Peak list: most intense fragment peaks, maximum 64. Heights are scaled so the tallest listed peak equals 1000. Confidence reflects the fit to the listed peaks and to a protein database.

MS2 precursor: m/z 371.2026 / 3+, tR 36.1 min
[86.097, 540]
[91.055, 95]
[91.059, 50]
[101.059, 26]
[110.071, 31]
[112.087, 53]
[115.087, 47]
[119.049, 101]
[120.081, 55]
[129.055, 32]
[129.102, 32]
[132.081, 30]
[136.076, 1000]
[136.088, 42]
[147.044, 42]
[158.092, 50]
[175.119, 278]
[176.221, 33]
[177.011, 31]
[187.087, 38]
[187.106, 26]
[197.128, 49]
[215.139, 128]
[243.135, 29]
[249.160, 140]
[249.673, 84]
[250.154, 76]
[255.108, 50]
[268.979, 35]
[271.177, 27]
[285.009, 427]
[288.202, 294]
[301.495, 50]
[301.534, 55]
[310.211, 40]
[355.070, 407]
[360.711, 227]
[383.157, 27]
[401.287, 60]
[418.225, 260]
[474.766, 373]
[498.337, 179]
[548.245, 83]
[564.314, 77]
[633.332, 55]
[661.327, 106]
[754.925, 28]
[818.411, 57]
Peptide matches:
#1 YIDRFELR (99%)
Molecular formula: C51H78N14O14 | Error: +3.4 ppm | Explained intensity: 61% | Order not fixed by the main ion series: F5-E6
Interpreted peaks: L/I immonium at 86.097; R-NH3 immonium at 112.087; F immonium at 120.081; Y immonium at 136.076; y1-NH3 at 158.092; y1 at 175.119; int EL-CO at 215.139; int EL at 243.135; a2 at 249.160; y2-NH3 at 271.177; y2 at 288.202; y5^2 at 360.711; y6^2 at 418.225; y7^2 at 474.766; int DRFE at 548.245; y4 at 564.314; y6-NH3 at 818.411

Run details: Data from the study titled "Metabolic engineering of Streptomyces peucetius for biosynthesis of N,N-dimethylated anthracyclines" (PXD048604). The specimen is from Streptomyces peucetius subsp. caesius. Enzyme used for proteolysis: trypsin. The fragmentation method was HCD, and the measurements were made on Q Exactive HF.